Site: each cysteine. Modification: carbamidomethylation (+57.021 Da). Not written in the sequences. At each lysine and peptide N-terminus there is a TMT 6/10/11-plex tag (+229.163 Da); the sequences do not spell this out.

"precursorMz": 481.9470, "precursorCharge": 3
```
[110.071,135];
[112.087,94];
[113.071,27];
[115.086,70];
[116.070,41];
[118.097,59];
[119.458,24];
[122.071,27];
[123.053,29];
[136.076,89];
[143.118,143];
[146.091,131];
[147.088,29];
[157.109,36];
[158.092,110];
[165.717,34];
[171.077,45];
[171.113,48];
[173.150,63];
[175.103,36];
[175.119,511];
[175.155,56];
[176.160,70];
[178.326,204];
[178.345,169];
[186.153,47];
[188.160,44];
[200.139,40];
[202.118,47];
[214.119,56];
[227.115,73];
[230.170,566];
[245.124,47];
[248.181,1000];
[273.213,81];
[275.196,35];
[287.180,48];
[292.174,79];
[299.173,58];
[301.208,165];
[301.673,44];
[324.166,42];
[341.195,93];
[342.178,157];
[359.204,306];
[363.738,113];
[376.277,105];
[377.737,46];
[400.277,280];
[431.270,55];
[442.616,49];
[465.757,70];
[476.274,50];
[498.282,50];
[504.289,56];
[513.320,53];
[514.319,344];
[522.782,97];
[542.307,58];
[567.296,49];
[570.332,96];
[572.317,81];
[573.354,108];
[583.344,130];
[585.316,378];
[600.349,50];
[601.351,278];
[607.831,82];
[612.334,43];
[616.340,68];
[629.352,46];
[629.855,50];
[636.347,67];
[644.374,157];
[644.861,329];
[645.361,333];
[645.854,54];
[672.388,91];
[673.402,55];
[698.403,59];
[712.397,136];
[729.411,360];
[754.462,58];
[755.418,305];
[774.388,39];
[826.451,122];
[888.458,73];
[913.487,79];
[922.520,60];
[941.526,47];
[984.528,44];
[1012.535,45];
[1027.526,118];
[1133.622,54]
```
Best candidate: AVNSAGISRPSR
Conf.: 99%
Mods: only the fixed ones
Molecular formula: C57[13C]4H107N20[15N]O19
Matched intensity: 50%
Bonds covered: 9 of 11
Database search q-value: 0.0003
Source protein: Myomesin-2 (MYOM2, P54296)
Neutral mass: 1442.819 Da
Order not fixed by the main ion series: S8-R9, P10-S11
Fragment assignments: 175.119 -> y1; 359.204 -> y3; 301.673 -> y5(2+); 465.757 -> y9(2+); 522.782 -> y10(2+); 572.317 -> y11(2+); 301.208 -> b1; 400.277 -> b2; 514.319 -> b3; 601.351 -> b4; 672.388 -> b5; 729.411 -> b6; 157.109 -> y1-H2O; 158.092 -> y1-NH3; 245.124 -> y2-NH3; 341.195 -> y3-H2O; 342.178 -> y3-NH3; 498.282 -> y4-NH3; 585.316 -> y5-NH3; 755.418 -> y7-NH3; 826.451 -> y8-NH3; 913.487 -> y9-NH3; 1027.526 -> y10-NH3; 583.344 -> b4-H2O; 273.213 -> a1; 573.354 -> a4; 476.274 -> p-NH3(3+); 143.118 -> int(GI-CO); 171.113 -> int(GI); 214.119 -> int(VN); 112.087 -> imm(R-NH3); 230.170 -> tag ion

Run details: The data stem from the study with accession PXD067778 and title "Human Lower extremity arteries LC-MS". Taxonomy: Homo sapiens. Lower extremity artery tissue from amputations; proteins digested and TMT6-labelled, pooled, analysed by LC-MS/MS on a TripleTOF 5600 with a 95 min gradient, two repeat injections. Proteins were cut into peptides with trypsin. Spectra from TripleTOF 5600, fragmentation method HCD.